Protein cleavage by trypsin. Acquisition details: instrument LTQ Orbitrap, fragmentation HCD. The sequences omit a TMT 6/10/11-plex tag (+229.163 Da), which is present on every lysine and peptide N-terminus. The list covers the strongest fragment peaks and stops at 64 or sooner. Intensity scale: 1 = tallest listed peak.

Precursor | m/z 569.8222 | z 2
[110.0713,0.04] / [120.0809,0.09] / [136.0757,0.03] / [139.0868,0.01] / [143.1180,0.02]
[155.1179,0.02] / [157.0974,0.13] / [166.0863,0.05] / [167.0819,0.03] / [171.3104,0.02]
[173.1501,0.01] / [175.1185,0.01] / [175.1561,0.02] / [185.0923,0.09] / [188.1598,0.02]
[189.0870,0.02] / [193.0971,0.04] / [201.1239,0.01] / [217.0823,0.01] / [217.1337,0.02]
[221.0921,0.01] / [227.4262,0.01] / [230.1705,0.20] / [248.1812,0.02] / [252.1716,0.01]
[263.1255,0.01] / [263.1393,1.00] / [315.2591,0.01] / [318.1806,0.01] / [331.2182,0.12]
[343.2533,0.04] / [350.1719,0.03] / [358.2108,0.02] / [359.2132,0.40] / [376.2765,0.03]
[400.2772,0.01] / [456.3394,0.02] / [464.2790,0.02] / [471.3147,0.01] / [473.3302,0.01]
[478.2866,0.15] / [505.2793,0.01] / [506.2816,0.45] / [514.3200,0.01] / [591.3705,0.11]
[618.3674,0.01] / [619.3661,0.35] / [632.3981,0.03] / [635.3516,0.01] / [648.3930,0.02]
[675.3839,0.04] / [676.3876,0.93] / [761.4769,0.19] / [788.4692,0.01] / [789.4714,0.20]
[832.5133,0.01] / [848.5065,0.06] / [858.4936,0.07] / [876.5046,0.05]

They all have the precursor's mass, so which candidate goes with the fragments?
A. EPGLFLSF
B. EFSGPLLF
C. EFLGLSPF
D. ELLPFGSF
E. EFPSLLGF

EFLGLSPF, choice C.

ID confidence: almost certain, 99%
Peak identities:
- 166.0863: y1
- 263.1393: y2
- 350.1719: y3
- 359.2132: b1
- 506.2816: b2
- 619.3661: b3
- 676.3876: b4
- 789.4714: b5
- 876.5046: b6
- 858.4936: b6-H2O
- 331.2182: a1
- 478.2866: a2
- 591.3705: a3
- 648.3930: a4
- 761.4769: a5
- 848.5065: a6
- 157.0974: internal SP-CO
- 167.0819: internal SP-H2O
- 185.0923: internal SP
- 201.1239: internal LS
- 318.1806: internal FLG
- 120.0809: Imm-F
- 230.1705: whole tag